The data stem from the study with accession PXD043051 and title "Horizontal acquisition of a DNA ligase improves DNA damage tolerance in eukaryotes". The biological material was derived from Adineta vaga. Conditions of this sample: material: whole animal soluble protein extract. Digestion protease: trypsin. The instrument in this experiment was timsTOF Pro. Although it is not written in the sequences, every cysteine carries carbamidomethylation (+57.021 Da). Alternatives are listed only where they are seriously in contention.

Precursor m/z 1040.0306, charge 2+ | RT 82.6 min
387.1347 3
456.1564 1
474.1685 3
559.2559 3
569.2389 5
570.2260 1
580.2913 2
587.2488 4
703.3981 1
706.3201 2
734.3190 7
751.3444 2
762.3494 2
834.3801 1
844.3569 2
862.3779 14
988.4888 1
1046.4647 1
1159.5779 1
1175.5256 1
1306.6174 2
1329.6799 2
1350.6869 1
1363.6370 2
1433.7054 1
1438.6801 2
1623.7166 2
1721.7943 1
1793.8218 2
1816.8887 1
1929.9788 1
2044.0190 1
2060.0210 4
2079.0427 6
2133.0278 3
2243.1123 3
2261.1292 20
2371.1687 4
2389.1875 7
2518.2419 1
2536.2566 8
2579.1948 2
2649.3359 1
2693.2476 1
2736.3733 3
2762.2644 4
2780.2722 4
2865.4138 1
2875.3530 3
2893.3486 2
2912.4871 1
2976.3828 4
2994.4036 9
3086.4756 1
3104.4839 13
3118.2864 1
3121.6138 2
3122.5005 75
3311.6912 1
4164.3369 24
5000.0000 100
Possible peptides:
1. QIIDQMQIDYQNLLDTK (60%)
2. another sequence or form (40%)
Peak annotations: 703.3981 [y6]; 1350.6869 [y11]; 2079.0427 [prec]